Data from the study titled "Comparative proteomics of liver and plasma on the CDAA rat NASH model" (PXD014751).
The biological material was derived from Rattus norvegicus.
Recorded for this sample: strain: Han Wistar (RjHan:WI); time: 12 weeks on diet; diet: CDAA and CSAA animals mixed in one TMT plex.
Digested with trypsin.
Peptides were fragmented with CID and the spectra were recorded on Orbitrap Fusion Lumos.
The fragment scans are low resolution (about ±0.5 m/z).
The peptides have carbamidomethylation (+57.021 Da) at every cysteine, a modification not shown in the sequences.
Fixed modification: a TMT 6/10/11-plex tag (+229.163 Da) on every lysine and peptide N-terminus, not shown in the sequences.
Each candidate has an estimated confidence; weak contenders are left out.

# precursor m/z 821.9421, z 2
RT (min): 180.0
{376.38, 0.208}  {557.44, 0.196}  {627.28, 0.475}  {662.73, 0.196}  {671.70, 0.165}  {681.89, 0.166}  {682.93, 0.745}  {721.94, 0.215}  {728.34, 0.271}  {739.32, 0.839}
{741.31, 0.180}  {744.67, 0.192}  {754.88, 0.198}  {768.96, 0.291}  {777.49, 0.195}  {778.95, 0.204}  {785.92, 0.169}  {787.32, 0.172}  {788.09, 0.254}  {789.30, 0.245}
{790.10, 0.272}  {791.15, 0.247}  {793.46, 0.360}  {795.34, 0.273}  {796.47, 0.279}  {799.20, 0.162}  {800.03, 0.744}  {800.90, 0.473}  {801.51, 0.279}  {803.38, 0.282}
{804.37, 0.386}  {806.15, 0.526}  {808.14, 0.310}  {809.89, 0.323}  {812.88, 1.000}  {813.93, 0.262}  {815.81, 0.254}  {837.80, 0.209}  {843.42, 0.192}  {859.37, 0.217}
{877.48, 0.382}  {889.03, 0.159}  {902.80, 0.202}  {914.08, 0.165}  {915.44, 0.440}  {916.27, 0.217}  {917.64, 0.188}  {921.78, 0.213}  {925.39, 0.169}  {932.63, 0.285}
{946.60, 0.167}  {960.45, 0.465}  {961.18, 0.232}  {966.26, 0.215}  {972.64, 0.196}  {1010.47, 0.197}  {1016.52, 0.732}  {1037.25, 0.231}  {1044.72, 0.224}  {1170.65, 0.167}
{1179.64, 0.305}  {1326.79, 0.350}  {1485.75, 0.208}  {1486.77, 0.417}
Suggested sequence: SFYTMTPLLGQR
Assignment confidence: almost certain
Mods: only the fixed ones
Calculated monoisotopic mass: 1641.8752 Da
Mass error: -3.3 ppm
Intensity explained: 24%
Backbone bonds with an ion: 7 of 11
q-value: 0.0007
Species: Rattus norvegicus
Assignments: 627.28 [b3], 728.34 [b4], 812.88 [p-H2O 2+], 859.37 [b5], 915.44 [y8], 916.27 [y8 M+1], 960.45 [b6], 1016.52 [y9], 1170.65 [b8], 1179.64 [y10], 1326.79 [y11]